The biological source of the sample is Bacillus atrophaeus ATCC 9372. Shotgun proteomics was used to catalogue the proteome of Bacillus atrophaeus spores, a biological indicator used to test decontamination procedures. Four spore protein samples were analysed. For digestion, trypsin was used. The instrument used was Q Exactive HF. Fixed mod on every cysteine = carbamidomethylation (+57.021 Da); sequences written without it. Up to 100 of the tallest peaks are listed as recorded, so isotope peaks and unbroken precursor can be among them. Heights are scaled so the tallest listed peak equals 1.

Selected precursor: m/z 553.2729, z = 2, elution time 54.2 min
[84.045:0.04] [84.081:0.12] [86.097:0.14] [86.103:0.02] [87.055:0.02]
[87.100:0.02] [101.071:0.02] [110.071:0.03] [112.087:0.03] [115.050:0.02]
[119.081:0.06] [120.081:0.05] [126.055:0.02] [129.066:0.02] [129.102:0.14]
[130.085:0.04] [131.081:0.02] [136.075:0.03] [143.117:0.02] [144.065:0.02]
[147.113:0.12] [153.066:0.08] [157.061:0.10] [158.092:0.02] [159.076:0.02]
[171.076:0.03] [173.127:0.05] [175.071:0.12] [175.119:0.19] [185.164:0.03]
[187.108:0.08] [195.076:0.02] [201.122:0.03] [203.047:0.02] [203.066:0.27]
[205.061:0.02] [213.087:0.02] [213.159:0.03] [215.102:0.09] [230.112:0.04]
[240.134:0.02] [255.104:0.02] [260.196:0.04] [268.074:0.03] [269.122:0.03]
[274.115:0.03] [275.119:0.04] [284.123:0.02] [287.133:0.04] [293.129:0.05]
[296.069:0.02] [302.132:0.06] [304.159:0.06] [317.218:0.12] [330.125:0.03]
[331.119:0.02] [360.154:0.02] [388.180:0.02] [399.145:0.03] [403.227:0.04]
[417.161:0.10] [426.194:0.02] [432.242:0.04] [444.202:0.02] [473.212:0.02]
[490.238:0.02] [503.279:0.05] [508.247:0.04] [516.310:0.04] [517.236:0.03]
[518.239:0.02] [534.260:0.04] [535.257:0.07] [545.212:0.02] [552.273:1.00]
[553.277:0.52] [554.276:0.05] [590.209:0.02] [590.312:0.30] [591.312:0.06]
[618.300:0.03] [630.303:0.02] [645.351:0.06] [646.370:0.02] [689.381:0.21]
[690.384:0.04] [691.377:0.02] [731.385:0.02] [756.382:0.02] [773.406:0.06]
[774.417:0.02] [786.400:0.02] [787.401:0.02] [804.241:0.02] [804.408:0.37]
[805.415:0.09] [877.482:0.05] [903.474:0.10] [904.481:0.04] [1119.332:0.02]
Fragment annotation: immonium K-NH3 (84.081), immonium L/I (86.097), immonium L/I+i (87.100), y1-H2O (129.102), y1-NH3 (130.085), internal SA-CO (131.081), y1 (147.113), internal SA (159.076), a2 (175.071), internal VS (187.108), b2 (203.066), internal DV (215.102), y2 (260.196), b3-H2O (284.123), b3 (302.132), y3 (317.218), b4-H2O (399.145), b4 (417.161), y4 (432.242), y5 (503.279), y6 (590.312), y6+i (591.312), y7 (689.381), y7+i (690.384), y8-H2O (786.400), y8-H2O+i (787.401), y8 (804.408), y8+i (805.415), y9 (903.474), y9+i (904.481)
Sequence: SDVDVSADGLK (prob. 0.99)
Modified residues: none
Molecular formula: C45H76N12O20
Theoretical neutral mass: 1104.5299 Da
Mass error: +1.2 ppm
Intensity explained: 43%
Bond coverage: 9 of 10
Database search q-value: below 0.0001
Protein: Peptidoglycan glycosyltransferase (Penicillin-binding proteins 1A and 1B) (BATR1942_09020, A0ABN3ZBA4)
Protein positions: 316-326
Observed mass: 1104.531 Da
Residues whose order the peaks leave open: S1-D2